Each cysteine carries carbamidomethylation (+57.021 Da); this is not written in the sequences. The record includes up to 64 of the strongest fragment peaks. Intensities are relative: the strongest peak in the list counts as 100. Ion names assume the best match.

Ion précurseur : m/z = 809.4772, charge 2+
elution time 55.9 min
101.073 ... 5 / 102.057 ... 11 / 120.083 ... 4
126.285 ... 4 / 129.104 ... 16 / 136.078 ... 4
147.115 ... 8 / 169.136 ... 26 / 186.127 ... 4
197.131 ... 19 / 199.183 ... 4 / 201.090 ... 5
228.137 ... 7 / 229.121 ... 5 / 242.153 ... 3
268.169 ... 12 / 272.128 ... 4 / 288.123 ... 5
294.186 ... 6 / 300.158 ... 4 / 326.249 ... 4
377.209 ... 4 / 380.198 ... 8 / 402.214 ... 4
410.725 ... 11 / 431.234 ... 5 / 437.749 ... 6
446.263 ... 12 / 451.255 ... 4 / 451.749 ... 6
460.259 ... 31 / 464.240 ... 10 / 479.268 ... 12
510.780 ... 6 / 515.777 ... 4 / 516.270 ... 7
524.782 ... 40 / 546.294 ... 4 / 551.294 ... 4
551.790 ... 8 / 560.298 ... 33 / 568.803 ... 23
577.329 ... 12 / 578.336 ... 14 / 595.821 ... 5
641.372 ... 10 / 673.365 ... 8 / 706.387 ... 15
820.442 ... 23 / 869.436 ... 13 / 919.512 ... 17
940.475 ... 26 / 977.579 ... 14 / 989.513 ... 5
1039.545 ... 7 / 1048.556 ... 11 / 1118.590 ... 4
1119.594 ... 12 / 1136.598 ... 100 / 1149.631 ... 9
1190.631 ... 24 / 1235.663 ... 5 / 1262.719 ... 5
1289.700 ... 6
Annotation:
147.12,y1 +K
294.19,y2 +F
977.58,y9
1149.63,y11 +GD
1262.72,y12 +L
641.37,b6
129.10,y1-H2O
101.07,imm(Q)
120.08,imm(F)
Likeliest peptide: KVQLGDPLSLTTAFK, 0.90
Monoisotopic mass: 1616.9138 Da
Error: +16.1 ppm
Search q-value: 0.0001
From protein: M24 family metallopeptidase (RAK27_07150, A0AAW9JS46)
Measured neutral mass: 1616.940 Da
Another precursor seems to contribute: EIHVVQNVEAAVPVAYELSTEK (3+, m/z 809.10): y3 377.21, b3 380.20, y4 464.24, b4 479.27, y5 577.33, b5 578.34, b7 820.44, y7 869.44, b8 919.51, y8 940.48, y9 1039.55, b9 1048.56, b10 1119.59, y10 1136.60, b11 1190.63, y11 1235.66, b12 1289.70

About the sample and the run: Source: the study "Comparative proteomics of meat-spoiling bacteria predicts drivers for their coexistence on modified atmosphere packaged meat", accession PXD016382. The sample: material: bacterial cells; medium: meat simulation medium; time: exponential growth phase. Proteolysis: trypsin. Peptides were fragmented with HCD and the spectra were recorded on Q Exactive HF-X.